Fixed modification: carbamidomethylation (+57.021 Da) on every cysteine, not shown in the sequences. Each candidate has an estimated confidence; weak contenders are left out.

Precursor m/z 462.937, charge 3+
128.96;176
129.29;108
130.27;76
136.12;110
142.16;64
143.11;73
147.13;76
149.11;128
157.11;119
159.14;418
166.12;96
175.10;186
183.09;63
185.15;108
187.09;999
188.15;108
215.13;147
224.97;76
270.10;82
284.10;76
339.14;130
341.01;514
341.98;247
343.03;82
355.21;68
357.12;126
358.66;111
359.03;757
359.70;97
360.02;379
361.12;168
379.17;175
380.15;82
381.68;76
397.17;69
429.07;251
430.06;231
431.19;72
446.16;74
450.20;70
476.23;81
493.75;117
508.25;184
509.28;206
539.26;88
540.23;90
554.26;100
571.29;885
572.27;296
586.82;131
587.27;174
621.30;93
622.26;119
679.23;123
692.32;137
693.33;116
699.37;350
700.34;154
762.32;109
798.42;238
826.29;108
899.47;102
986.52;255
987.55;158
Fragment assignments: 175.10 -> y1; 361.12 -> y3; 571.29 -> y5; 699.37 -> y6; 798.42 -> y7; 899.47 -> y8; 450.20 -> y8(2+); 986.52 -> y9; 493.75 -> y9(2+); 587.27 -> y11(2+); 215.13 -> b2; 157.11 -> y1-H2O; 554.26 -> y5-NH3; 284.10 -> b3-H2O; 187.09 -> a2; 572.27 -> y5 isotope; 700.34 -> y6 isotope; 987.55 -> y9 isotope
Candidate sequences:
1) TLSVSTVKPLGER, probability 99%
Elemental formula: C60H107N17O20; Theoretical neutral mass: 1385.7878 Da; Share of listed intensity explained: 40%; Bond coverage: 8 of 12; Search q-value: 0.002; Protein: Co-chaperonin GroES (groES, Q10WQ5); Position in protein: 5-17; Precursor neutral mass: 1385.789 Da; Residues whose order the peaks leave open: T1-L2, S3-V4, P9-L10, G11-E12

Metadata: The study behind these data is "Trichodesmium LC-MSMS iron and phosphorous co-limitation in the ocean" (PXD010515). The sample comes from Trichodesmium erythraeum IMS101. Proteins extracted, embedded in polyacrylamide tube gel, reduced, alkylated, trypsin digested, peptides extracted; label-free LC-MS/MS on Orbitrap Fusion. Sample conditions: strain: IMS101. Digestion enzyme: trypsin. The instrument used was Orbitrap Fusion. Fragments were measured at unit resolution, so match them within 0.5 m/z.